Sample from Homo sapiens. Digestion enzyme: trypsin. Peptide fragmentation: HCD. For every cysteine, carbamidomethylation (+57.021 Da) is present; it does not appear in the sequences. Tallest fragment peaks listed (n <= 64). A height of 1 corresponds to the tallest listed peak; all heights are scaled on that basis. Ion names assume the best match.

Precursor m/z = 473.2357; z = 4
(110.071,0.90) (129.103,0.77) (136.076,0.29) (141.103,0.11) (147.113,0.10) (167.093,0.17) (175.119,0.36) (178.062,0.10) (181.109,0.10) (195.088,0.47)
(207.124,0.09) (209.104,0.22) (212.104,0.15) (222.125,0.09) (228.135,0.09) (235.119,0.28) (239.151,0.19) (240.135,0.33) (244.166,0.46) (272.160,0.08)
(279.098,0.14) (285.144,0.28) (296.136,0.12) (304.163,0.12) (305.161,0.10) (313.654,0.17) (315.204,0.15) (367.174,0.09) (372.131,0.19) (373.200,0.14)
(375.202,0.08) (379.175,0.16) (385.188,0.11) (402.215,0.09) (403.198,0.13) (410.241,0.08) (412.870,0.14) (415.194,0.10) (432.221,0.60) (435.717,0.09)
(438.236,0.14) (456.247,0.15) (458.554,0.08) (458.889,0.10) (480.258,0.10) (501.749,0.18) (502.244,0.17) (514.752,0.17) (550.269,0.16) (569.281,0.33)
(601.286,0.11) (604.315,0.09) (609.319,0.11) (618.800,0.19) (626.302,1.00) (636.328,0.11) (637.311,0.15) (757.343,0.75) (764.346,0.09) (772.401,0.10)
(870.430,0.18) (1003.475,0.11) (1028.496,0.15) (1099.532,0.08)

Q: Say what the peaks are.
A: 175.119 -> y1 +R, 304.163 -> y2 +E, 432.221 -> y3 +Q, 569.281 -> y4 +H, 285.144 -> y4++, 626.302 -> y5 +G, 313.654 -> y5++, 757.343 -> y6 +M, 379.175 -> y6++, 870.430 -> y7 +I, 435.717 -> y7++, 1028.496 -> y9 +SA, 514.752 -> y9++, 1099.532 -> y10 +A, 550.269 -> y10++, 618.800 -> y11++ +H, 412.870 -> y11+++, 458.554 -> y12+++ +H, 415.194 -> y3-NH3, 239.151 -> b2-H2O, 240.135 -> b2-NH3, 402.215 -> b3-H2O, 403.198 -> b3-NH3, 636.328 -> b5-H2O, 637.311 -> b5-NH3, 1003.475 -> b9-NH3, 501.749 -> b9-H2O++, 502.244 -> b9-NH3++, 167.093 -> int(GH-CO), 181.109 -> int(HA-CO), 195.088 -> int(GH), 207.124 -> int(PH-CO), 209.104 -> int(HA), 235.119 -> int(PH), 272.160 -> int(SAI), 296.136 -> int(HAS), 367.174 -> int(HASA), 601.286 -> int(PHHASA), 110.071 -> immonium H, 136.076 -> immonium Y, 458.889 -> y12+++ isotope

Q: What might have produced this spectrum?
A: {"QKYPHHASAIMGHQER": 0.99}

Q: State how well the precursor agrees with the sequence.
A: From the calculated m/z, 473.2351, an error of +1.2 ppm follows.